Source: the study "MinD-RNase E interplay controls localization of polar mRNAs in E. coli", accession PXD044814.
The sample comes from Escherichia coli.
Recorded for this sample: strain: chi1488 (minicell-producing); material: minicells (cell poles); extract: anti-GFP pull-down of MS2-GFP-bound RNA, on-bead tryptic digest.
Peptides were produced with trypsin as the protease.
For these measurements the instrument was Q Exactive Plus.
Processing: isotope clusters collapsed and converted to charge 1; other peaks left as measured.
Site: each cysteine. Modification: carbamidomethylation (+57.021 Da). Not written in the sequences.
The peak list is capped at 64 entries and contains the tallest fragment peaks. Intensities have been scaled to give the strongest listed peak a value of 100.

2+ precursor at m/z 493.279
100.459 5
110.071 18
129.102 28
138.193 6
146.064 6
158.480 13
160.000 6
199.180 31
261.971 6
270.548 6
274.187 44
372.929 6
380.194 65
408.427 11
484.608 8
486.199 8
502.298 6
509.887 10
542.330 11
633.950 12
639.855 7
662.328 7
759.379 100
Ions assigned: {"a2": 199.180, "y2": 274.187, "y6(2+)": 380.194, "int(PCLD)": 486.199, "y4": 502.298, "y5": 662.328, "y6": 759.379}
Candidate peptides:
  IIPCLDVR (99%)
Modifications: only the fixed ones
Calculated mass: 984.5426 Da
Matched intensity: 62%
Cleavages seen: 4 of 7
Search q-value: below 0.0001
Source protein: Imidazole glycerol phosphate synthase subunit HisF (hisF, P60665)
Taxon: Escherichia coli
Order not shown by the fragments: L5-D6, V7-R8